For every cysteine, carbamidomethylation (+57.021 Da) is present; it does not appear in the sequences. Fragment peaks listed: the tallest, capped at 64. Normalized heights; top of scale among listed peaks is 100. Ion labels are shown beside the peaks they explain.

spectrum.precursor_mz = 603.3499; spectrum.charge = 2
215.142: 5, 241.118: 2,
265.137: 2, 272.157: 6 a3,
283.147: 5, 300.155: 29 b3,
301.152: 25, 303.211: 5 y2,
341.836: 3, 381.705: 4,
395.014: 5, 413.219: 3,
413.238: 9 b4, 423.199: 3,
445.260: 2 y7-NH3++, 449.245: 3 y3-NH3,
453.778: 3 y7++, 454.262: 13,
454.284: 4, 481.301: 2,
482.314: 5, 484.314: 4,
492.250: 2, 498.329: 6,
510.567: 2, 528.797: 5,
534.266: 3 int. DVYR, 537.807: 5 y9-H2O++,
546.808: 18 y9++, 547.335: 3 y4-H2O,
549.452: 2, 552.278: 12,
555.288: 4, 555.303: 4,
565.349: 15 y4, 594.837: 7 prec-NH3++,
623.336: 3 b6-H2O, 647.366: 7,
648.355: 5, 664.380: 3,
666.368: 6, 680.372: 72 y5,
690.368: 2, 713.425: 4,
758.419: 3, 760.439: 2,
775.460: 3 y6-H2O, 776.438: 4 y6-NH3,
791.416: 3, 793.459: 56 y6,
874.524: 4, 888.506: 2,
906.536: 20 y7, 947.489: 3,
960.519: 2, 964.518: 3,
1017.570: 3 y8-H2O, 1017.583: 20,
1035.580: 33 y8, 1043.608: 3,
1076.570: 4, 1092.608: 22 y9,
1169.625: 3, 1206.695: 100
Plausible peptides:
- IGELLDVYRK 99%
Modified residues: none | Theoretical neutral mass: 1204.6816 Da | Intensity explained: 52% | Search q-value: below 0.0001 | Protein: DNA-directed RNA polymerase subunit beta (rpoB, Q57CP8) | Position in protein: 1150-1159 | Species: Brucella abortus

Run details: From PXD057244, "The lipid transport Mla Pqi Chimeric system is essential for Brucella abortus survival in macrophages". Sample from Brucella abortus. Conditions of this sample: material: cell lysate; extract: Strep-tag affinity pull-down of MpcA (MagStrep XT beads). Protease for the digest: trypsin. Instrument for these spectra: timsTOF Pro.